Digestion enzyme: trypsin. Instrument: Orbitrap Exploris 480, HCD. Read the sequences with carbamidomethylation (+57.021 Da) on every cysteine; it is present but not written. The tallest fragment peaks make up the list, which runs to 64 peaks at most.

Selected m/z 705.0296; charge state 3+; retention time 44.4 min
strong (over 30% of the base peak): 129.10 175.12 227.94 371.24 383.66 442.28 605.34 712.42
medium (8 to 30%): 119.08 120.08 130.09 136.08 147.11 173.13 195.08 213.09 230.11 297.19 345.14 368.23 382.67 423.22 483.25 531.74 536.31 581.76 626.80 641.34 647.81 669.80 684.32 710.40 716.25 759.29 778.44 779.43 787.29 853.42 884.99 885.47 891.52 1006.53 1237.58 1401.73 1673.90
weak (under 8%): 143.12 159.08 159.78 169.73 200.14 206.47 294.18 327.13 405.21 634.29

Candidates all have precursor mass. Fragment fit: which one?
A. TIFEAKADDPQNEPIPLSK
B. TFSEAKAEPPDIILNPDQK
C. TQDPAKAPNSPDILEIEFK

The peptide is TQDPAKAPNSPDILEIEFK (C).

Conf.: 0.90
Fragment ions: 120.08 immonium F | 129.10 y1-18 | 130.09 y1-17 | 147.11 y1 | 213.09 b2-17 | 230.11 b2 | 294.18 y2 | 327.13 b3-18 | 345.14 b3 | 405.21 b8(2+) | 423.22 y3 | 536.31 y4 | 778.44 y6 | 884.99 y16(2+) | 891.52 y7 | 1006.53 y8 | 1401.73 y12